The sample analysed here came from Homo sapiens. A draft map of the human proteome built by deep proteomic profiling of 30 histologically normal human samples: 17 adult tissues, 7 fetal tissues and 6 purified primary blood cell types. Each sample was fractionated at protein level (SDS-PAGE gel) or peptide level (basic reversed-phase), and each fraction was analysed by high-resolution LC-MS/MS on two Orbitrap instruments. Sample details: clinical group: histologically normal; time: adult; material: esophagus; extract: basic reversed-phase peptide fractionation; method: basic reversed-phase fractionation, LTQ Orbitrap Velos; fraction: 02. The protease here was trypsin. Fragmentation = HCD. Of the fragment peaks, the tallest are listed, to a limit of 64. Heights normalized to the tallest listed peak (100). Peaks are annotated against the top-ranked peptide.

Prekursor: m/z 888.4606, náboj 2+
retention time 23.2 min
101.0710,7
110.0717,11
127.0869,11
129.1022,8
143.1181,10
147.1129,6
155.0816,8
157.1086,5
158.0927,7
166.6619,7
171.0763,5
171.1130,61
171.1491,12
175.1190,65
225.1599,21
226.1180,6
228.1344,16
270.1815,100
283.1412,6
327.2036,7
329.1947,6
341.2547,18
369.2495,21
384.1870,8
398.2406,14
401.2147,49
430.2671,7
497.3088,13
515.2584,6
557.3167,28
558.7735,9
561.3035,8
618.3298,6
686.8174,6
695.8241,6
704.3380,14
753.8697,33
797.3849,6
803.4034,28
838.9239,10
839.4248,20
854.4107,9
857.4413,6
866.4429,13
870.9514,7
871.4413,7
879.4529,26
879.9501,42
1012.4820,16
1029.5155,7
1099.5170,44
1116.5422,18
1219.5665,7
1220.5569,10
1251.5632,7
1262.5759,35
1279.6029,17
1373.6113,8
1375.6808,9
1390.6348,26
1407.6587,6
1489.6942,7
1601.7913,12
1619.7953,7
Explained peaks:
- y_1+ +R, 175.1190
- y_3+ +PE, 401.2147
- y_4+ +R, 557.3167
- y_7+ +GQQ[Deamidated], 871.4413
- y_9+ +GT, 1029.5155
- y_9++, 515.2584
- y_10+ +S, 1116.5422
- y_10++, 558.7735
- y_11+ +Y, 1279.6029
- y_12+ +Q, 1407.6587
- y_12++, 704.3380
- y_13++ +V, 753.8697
- y_14++ +V, 803.4034
- y_15++ +A, 838.9239
- b_2+ +VA, 171.1130
- b_3+ +V, 270.1815
- b_4+ +V, 369.2495
- b_5+ +Q, 497.3088
- b_15+, 1601.7913
- y_1-H2O+, 157.1086
- y_1-NH3+, 158.0927
- y_3-NH3+, 384.1870
- y_6-NH3+, 797.3849
- y_7-NH3+, 854.4107
- y_9-NH3+, 1012.4820
- y_10-NH3+, 1099.5170
- y_11-NH3+, 1262.5759
- y_12-NH3+, 1390.6348
- y_12-NH3++, 695.8241
- y_13-NH3+, 1489.6942
- a_2+, 143.1181
- a_4+, 341.2547
- p-H2O++, 879.4529
- p-NH3++, 879.9501
- internal VQ, 228.1344
- internal VVQ, 327.2036
- internal AVVQ, 398.2406
- Imm-Q, 101.0710
- y_15++ isotope, 839.4248
ID: VAVVQYSGTGQQ[Deamidated]RPER
Confidence: likely, 75%
Runners-up: VAVVQYSGTGQ[Deamidated]QRPER (unlikely, 25%)
From protein: Collagen alpha-1(VI) chain (COL6A1, P12109)
Location: 873-888
Organism: Homo sapiens
Neutral mass: 1774.907 Da